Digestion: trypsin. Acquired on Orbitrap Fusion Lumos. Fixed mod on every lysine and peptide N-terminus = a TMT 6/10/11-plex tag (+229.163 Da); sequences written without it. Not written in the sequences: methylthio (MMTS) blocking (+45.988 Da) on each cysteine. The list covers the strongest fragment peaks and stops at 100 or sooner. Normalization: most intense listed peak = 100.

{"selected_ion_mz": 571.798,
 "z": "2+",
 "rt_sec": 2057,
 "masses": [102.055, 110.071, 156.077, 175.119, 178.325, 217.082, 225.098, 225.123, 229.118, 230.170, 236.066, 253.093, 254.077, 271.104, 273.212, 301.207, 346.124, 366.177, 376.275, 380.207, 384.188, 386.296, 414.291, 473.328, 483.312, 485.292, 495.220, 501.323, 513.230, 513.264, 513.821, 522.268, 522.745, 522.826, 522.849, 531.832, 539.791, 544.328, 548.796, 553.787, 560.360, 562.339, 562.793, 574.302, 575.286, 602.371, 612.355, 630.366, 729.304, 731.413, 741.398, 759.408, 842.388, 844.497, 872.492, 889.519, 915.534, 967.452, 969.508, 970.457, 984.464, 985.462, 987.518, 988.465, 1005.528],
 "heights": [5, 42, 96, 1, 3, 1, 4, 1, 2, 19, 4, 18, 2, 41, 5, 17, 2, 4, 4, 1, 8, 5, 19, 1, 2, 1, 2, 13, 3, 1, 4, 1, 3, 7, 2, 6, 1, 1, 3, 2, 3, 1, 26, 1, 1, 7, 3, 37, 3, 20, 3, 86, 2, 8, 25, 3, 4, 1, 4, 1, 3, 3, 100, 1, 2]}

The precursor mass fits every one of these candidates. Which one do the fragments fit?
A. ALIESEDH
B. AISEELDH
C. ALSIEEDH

Answer: B
b and y ions matched: 8 for A, 13 for B and 9 for C.

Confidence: very strong
Annotation:
ion	m/z
E immonium	102.055
H immonium	110.071
y1	156.077
internal SE	217.082
internal LD	229.118
whole tag	230.170
y2-18	253.093
y2	271.104
a1	273.212
b1	301.207
internal SEE	346.124
y3-18	366.177
y3	384.188
a2	386.296
b2	414.291
a3	473.328
b3-18	483.312
y4-18	495.220
b3	501.323
y4	513.230
p-18^2	562.793
a4	602.371
b4-18	612.355
b4	630.366
y6	729.304
a5	731.413
b5-18	741.398
b5	759.408
y7	842.388
a6	844.497
b6	872.492
b7-18	969.508
b7	987.518